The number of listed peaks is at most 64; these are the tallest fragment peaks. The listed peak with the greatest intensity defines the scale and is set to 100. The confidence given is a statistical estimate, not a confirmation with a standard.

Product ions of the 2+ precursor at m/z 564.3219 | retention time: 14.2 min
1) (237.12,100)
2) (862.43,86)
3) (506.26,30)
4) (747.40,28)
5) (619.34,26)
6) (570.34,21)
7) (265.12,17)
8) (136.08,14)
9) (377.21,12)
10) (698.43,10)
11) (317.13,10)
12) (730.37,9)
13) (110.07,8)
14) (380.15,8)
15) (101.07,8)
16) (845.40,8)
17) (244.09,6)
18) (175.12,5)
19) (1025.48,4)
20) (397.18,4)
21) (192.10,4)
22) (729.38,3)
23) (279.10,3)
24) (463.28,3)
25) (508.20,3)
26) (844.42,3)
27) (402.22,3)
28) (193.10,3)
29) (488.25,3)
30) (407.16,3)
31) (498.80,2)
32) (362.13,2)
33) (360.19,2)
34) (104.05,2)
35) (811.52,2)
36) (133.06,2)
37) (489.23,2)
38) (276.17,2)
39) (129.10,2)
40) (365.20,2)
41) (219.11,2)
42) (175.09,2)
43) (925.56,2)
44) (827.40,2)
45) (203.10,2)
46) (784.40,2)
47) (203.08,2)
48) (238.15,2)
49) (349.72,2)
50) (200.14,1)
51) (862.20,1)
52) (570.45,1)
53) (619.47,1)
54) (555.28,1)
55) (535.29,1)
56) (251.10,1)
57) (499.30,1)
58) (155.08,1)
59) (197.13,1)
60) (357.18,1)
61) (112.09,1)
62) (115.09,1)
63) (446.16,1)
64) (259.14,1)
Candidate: MANIKPLGQR 90%
Theoretical neutral mass: 1126.6281 Da | Precursor mass error: +1.0 ppm | Share of listed intensity explained: 14% | Taxon: Akkermansia muciniphila
Fragment ions: 101.07 [Imm-Q]; 104.05 [Imm-M]; 112.09 [Imm-R-NH3]; 175.09 [a2]; 175.12 [y1]; 203.08 [b2]; 317.13 [b3]; 349.72 [y6^2]; 463.28 [y8^2]; 498.80 [y9^2]; 570.34 [y5]; 698.43 [y6]; 811.52 [y7]; 925.56 [y8]
Further peaks fit a co-eluting peptide: TYDQIETTR, charge 2, m/z 563.77; its peaks: 265.12 [b2]; 276.17 [y2]; 377.21 [y3]; 380.15 [b3]; 506.26 [y4]; 508.20 [b4]; 619.34 [y5]; 747.40 [y6]; 862.43 [y7]

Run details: Sample source (organism): Akkermansia muciniphila ATCC BAA-835. Sample conditions: strain: MucT (ATCC BAA-835); material: cells; medium: basal medium; treatment: vehicle control; time: 12 h. Enzyme: trypsin. Run on Orbitrap Exploris 480, fragmented with HCD.